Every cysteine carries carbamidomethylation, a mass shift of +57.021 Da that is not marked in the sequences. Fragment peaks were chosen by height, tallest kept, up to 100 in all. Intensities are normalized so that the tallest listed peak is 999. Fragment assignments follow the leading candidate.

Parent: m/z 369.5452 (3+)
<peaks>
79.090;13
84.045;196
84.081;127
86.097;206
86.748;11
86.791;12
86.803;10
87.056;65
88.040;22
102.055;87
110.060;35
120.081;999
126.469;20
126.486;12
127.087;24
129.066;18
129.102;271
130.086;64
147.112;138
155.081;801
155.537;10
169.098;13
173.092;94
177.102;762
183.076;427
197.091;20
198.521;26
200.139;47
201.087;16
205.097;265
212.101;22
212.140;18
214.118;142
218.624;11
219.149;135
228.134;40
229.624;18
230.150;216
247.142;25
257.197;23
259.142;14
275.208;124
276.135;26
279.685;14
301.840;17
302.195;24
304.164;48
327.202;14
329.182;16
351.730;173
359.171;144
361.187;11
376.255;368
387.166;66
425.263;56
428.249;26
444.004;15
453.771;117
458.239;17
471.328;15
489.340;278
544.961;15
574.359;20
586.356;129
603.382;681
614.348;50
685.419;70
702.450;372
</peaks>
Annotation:
y1: 147.112
y2: 275.208
y3: 376.255
y4: 489.340
y5: 603.382
y5++: 302.195
y6: 702.450
y6++: 351.730
y7++: 425.263
y8++: 453.771
b2: 201.087
y1-H2O: 129.102
y1-NH3: 130.086
y2-H2O: 257.197
y4-H2O: 471.328
y5-NH3: 586.356
y6-NH3: 685.419
b2-H2O: 183.076
b4-H2O: 387.166
a1: 102.055
a2: 173.092
AG internal: 129.066
GF-CO internal: 177.102
NI-CO internal: 200.139
GF internal: 205.097
TK-H2O internal: 212.140
VN internal: 214.118
FV-CO internal: 219.149
NI internal: 228.134
TK internal: 230.150
FV internal: 247.142
AGF internal: 276.135
GFV internal: 304.164
VNI internal: 327.202
NIT internal: 329.182
FVN internal: 361.187
VNIT internal: 428.249
Imm-E-H2O: 84.045
Imm-K-NH3: 84.081
Imm-L/I: 86.097
Imm-N: 87.056
Imm-F: 120.081
Proposed sequence: EAGFVNITKK
Match probability: 99%
Lower-ranked matches: none close
Modified residues: none
Molecular formula: C50H83N13O15
Intensity explained: 83%
Bond coverage: 8 of 9
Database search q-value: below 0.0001
Source protein: S-adenosyl-L-methionine-dependent methyltransferase (SMACR_06301, A0A8S8Z9E5)
Location: 294-303
Order taken from the database: E1-A2

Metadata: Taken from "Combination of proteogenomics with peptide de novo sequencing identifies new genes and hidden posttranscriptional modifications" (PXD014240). This one is from Sordaria macrospora. Sample conditions: strain: R19027 (wild type); genotype: wild type; genome: PRJNA391581; material: mycelium; time: 7 days; medium: BMM liquid medium; method: trypsin digestion, pH 8. The proteins had been digested by trypsin.